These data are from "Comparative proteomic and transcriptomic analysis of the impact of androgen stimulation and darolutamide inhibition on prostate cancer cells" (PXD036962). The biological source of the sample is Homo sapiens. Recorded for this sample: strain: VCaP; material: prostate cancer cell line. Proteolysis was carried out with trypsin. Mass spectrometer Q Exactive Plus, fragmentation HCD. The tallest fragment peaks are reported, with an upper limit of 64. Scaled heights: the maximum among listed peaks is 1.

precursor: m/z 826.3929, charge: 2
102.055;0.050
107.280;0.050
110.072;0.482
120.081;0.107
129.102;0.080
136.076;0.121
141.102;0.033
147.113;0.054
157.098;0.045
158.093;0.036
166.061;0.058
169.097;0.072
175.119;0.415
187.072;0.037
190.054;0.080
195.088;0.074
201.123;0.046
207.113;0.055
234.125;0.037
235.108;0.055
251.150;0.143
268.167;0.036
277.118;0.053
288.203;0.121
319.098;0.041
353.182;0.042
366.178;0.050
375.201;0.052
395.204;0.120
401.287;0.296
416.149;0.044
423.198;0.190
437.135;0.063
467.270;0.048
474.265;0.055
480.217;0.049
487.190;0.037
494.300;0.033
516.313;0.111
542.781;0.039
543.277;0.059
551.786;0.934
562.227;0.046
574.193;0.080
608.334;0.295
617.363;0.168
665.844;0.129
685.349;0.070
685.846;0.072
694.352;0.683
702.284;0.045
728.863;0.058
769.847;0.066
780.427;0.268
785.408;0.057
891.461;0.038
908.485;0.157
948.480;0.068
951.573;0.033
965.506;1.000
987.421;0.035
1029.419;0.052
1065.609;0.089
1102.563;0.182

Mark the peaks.
965.506 (y8) | 551.786 (y9^2+) | 694.352 (y12^2+) | 110.072 (imm. H) | 175.119 (y1) | 401.287 (y3) | 608.334 (y10^2+) | 780.427 (y6) | 423.198 (int GDIH) | 1102.563 (y9) | 617.363 (y5) | 908.485 (y7) | 251.150 (int IH) | 665.844 (y11^2+) | 288.203 (y2) | 136.076 (imm. Y) | 516.313 (y4) | 195.088 (int HG) | 685.846 (y12-NH3^2+) | 685.349 (y12-H2O^2+) | 948.480 (y8-NH3) | 769.847 (y13^2+) | 437.135 (b4) | 543.277 (y9-NH3^2+) | 366.178 (int DIH) | 542.781 (y9-H2O^2+) | 891.461 (y7-NH3) | 158.093 (y1-NH3)

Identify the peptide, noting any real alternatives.
IC(triox)GDIHGQYTDLLR
Match probability: 0.90
Also possible: none

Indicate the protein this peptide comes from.
Serine/threonine-protein phosphatase PP1-beta catalytic subunit (PPP1CB, P62140), residues 60 to 73.